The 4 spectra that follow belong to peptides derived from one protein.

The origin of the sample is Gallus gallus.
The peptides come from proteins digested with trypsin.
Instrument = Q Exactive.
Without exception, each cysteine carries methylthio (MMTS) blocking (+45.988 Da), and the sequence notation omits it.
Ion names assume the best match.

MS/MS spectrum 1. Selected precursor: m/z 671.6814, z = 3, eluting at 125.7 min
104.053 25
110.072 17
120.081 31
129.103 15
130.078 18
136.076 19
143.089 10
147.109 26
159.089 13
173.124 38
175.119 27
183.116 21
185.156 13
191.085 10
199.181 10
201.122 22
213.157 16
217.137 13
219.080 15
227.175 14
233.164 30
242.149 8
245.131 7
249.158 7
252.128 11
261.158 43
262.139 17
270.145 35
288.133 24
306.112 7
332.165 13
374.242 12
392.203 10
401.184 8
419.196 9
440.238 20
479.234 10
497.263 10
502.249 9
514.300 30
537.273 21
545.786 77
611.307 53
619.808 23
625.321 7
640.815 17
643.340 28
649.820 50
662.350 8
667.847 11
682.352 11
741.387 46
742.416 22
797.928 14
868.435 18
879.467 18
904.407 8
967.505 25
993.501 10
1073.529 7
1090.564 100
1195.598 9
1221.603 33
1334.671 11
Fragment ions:
  175.119 y(1)
  514.300 y(4)
  643.340 y(5)
  742.416 y(6)
  879.467 y(7)
  440.238 y(7) 2+
  993.501 y(8)
  497.263 y(8) 2+
  1090.564 y(9)
  545.786 y(9) 2+
  1221.603 y(10)
  611.307 y(10) 2+
  1334.671 y(11)
  667.847 y(11) 2+
  741.387 y(12) 2+
  797.928 y(13) 2+
  201.122 b(2)
  419.196 b(4)
  625.321 y(5)-H2O
  1073.529 y(9)-NH3
  537.273 y(9)-NH3 2+
  183.116 b(2)-H2O
  270.145 b(3)-H2O
  401.184 b(4)-H2O
  191.085 SM-CO internal
  217.137 MI-CO internal
  219.080 SM internal
  233.164 IF-CO internal
  245.131 MI internal
  261.158 IF internal
  306.112 SSM internal
  332.165 SMI internal
  374.242 IFI internal
  392.203 MIF internal
  479.234 SMIF internal
  104.053 immonium M
  110.072 immonium H
  120.081 immonium F
Proposed peptide: LSSMIFIMPNHVEPLER (prob. 99%)

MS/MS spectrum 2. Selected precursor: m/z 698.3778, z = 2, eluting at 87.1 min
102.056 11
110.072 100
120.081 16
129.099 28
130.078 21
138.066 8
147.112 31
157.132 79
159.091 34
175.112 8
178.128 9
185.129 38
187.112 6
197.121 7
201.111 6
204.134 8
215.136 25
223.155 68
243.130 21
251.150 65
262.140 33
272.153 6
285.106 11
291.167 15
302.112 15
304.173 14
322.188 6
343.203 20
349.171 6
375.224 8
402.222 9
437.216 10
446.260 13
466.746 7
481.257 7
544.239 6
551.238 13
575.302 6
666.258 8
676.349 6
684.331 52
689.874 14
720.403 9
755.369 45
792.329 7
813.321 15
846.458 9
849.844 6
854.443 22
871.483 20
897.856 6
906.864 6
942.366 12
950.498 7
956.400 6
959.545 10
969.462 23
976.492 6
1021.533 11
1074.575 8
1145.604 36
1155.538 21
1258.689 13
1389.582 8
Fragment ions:
  147.112 y(1)
  262.140 y(2)
  375.224 y(3)
  446.260 y(4)
  575.302 y(5)
  676.349 y(6)
  846.458 y(8)
  959.545 y(9)
  1074.575 y(10)
  1145.604 y(11)
  1258.689 y(12)
  251.150 b(2)
  322.188 b(3)
  437.216 b(4)
  720.403 b(7)
  950.498 b(9)
  1021.533 b(10)
  304.173 b(3)-H2O
  402.222 b(8)-H2O 2+
  466.746 b(9)-H2O 2+
  223.155 a(2)
  157.132 LA-CO internal
  185.129 LA internal
  102.056 immonium E
  110.072 immonium H
Proposed peptide: HLADLGLTEAIDK (prob. 99%)

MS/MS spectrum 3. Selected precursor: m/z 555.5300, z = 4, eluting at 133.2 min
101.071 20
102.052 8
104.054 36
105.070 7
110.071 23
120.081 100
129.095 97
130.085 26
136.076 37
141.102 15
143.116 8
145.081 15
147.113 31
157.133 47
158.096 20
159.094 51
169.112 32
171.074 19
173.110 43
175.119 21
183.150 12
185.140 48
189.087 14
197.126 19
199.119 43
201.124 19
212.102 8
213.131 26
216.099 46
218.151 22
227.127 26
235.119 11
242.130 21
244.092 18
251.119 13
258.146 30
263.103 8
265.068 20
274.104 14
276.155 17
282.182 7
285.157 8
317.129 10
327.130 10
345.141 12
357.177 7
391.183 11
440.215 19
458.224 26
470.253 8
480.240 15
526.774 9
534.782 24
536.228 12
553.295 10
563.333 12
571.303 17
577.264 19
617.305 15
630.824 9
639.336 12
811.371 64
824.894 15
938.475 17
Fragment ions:
  147.113 y(1)
  276.155 y(2)
  391.183 y(3)
  577.264 y(4)
  811.371 y(6)
  617.305 y(9) 2+
  824.894 y(13) 2+
  274.104 b(3)
  345.141 b(4)
  458.224 b(5)
  571.303 b(6)
  130.085 y(1)-NH3
  258.146 y(2)-H2O
  327.130 b(4)-H2O
  440.215 b(5)-H2O
  553.295 b(6)-H2O
  189.087 a(2)
  244.092 DGA internal
  285.157 VNA internal
  317.129 NAM internal
  357.177 DGAL internal
  536.228 PHWD internal
  104.054 immonium M
  110.071 immonium H
  120.081 immonium F
  159.094 immonium W
Proposed peptide: TDGALIVNAMFFKPHWDEK (prob. 99%)

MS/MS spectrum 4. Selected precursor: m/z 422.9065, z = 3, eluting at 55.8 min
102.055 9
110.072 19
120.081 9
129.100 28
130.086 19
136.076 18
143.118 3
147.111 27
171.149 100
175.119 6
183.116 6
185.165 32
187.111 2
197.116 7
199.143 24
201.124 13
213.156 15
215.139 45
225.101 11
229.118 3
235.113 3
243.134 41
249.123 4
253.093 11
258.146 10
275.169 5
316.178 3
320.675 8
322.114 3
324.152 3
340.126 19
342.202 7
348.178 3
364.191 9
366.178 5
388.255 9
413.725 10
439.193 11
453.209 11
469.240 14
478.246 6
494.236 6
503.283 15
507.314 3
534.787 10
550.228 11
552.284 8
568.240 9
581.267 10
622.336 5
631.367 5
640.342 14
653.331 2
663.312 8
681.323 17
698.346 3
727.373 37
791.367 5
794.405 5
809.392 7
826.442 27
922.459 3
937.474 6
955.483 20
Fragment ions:
  147.111 y(1)
  275.169 y(2)
  388.255 y(3)
  503.283 y(4)
  640.342 y(5)
  320.675 y(5) 2+
  727.373 y(6)
  364.191 y(6) 2+
  826.442 y(7)
  413.725 y(7) 2+
  955.483 y(8)
  478.246 y(8) 2+
  534.787 y(9) 2+
  199.143 b(2)
  130.086 y(1)-NH3
  258.146 y(2)-NH3
  622.336 y(5)-H2O
  937.474 y(8)-H2O
  469.240 y(8)-H2O 2+
  552.284 b(10)-NH3 2+
  171.149 a(2)
  201.124 EV-CO internal
  215.139 LE-CO internal
  229.118 EV internal
  243.134 LE internal
  253.093 HD internal
  322.114 SHD-H2O internal
  340.126 SHD internal
  342.202 VLE internal
  366.178 HDL internal
  439.193 VSHD internal
  453.209 EVSH internal
  494.236 HDLQ internal
  102.055 immonium E
  110.072 immonium H
Proposed peptide: VVLEVSHDLQK (prob. 99%)

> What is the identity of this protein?
Serpin H1 (SERPINH1, P13731).

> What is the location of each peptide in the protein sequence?
TDGALIVNAMFFKPHWDEK (182-200), LSSMIFIMPNHVEPLER (251-267), VVLEVSHDLQK (296-306), HLADLGLTEAIDK (307-319).

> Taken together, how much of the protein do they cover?
They cover 15% of the protein, 60 of its 405 residues.